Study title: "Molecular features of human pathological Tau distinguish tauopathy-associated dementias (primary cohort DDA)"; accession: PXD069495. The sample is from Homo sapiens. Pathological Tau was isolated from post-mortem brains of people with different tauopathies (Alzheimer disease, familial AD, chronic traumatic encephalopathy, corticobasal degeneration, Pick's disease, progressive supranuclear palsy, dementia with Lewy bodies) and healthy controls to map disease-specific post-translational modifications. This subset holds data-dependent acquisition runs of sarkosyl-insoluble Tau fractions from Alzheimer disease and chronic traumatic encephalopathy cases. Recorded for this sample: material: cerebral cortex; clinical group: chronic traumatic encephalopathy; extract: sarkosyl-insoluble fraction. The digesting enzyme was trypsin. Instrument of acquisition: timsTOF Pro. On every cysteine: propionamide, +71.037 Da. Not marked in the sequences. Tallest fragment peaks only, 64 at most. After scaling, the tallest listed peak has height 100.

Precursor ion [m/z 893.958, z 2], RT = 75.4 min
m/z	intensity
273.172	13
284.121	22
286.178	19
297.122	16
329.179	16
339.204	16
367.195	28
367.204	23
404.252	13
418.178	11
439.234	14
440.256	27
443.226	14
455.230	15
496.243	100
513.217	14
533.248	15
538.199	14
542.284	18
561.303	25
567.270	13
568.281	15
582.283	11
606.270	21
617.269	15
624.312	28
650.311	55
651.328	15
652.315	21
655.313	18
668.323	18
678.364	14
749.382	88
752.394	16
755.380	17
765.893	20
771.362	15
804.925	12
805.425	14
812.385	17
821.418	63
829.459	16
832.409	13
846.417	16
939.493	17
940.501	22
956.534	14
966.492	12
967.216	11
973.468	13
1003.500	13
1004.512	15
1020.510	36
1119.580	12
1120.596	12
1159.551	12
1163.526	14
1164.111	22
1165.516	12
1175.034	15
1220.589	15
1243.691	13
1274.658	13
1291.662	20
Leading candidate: (pyro)-QALAEATVQAAGM(ox)AATGVK
Estimated confidence: probable
Modified residues: cyclisation to pyroglutamate on the N-terminus and oxidation on M13
Chemical formula: C75H127N21O27S
Theoretical neutral mass: 1785.8931 Da
From protein: Intermembrane lipid transfer protein VPS13A (VPS13A, Q96RL7)
Residues: 1180-1198
Organism: Homo sapiens
Stretches of unproven order: Q1-A4, Q9-A10, A11-A15, T16-K19
Peak identities: 496.24 b5, 749.38 b8-H2O, 821.42 y9, 650.31 b7-H2O, 1020.51 y11, 367.20 b4, 1291.66 y14, 286.18 y3-NH3, 668.32 b7, 329.18 TVQ internal, 339.20 a4, 1004.51 y11-NH3 M+1, 567.27 b6, 404.25 y4, 1003.50 y11-NH3, 1274.66 y14-NH3, 1119.58 y12, 966.49 b10